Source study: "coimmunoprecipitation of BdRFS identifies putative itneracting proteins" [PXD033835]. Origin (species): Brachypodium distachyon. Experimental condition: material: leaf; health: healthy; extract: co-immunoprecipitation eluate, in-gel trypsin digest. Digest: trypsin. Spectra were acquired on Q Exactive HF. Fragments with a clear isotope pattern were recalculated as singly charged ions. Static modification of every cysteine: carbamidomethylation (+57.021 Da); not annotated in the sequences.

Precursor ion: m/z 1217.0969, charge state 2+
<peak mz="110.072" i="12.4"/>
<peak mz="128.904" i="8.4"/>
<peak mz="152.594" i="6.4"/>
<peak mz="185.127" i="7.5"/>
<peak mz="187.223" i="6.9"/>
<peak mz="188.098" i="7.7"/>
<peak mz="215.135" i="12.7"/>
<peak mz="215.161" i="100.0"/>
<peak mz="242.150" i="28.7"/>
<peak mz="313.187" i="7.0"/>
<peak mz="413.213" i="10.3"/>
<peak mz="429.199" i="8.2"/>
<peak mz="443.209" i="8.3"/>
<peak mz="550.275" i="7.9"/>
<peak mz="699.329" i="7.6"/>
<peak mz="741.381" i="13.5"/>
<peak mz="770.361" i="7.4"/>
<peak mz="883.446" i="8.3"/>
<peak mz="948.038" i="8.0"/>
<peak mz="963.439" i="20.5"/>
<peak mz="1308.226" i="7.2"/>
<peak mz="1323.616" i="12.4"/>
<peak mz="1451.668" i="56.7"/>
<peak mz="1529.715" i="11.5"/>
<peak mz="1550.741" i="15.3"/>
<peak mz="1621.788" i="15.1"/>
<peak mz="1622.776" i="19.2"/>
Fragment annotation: [(110.07, "imm. H"), (185.13, "b2"), (242.15, "internal AAV"), (313.19, "internal AAAV"), (413.21, "y3"), (429.20, "internal AEEV"), (443.21, "b4"), (550.28, "y4"), (741.38, "b8"), (883.45, "b10"), (963.44, "y7"), (1323.62, "y11"), (1451.67, "y13"), (1550.74, "y14"), (1621.79, "y15")]
Proposed sequence: IAEEVGAAAAVGAGGFVFHEHHEK
How sure: very likely
Modifications: none
Organism: Brachypodium distachyon
Neutral mass: 2432.179 Da
Order not shown by the fragments: I1-A2, V5-A8, G12-A13, G14-V17, F18-E20, H22-K24